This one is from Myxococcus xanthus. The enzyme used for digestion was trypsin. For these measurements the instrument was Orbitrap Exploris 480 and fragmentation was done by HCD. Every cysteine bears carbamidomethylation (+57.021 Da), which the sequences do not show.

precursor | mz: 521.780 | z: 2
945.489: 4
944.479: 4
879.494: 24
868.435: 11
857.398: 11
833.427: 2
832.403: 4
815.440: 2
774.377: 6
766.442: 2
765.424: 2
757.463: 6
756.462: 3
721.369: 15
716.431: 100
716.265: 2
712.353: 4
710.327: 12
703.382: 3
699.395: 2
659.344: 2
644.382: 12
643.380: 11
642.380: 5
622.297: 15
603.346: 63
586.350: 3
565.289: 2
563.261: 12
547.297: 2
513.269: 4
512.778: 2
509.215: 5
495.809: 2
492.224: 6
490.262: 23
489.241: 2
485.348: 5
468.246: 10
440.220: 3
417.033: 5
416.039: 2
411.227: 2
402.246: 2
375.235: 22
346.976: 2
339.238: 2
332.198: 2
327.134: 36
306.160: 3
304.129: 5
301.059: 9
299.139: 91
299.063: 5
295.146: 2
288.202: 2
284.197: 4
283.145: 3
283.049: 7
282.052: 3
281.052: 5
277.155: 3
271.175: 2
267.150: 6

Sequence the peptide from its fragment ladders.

In neutral form, the 2+ precursor at m/z 521.780 has a mass of 1041.545 Da.

In the y series, reading runs from the C-terminus and begins at water plus a proton (19.018):
y2 288.202: +269.184 = a gap consistent with L/I + R
y3 375.235: +87.033 = S
y4 490.262: +115.027 = D
y5 603.346: +113.084 = L/I
y6 716.431: +113.085 = L/I
y7 879.494: +163.063 = Y
Gap between the last y ion and the whole peptide (MH+): 163.06 = Y

b ions, from the N-terminus, starting at a proton (1.007):
b2 327.134: +326.127 = tentatively Y + Y
b3 440.220: +113.086 = L/I

Putting the steps together: YYLLDS<269.184>. This is not a full sequence. Each L may be isoleucine.

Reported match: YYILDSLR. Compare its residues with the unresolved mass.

Gap 269.184 -> LR (269.185)
Calculated mass 1041.549 Da; observed 1041.545 Da.

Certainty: 99%
Matched peaks: 271.175 (y2-17), 277.155 (int. YI), 288.202 (y2), 299.139 (a2), 327.134 (b2), 375.235 (y3), 440.220 (b3), 490.262 (y4), 512.778 (precursor-18^2), 513.269 (precursor-17^2), 603.346 (y5), 716.431 (y6), 879.494 (y7)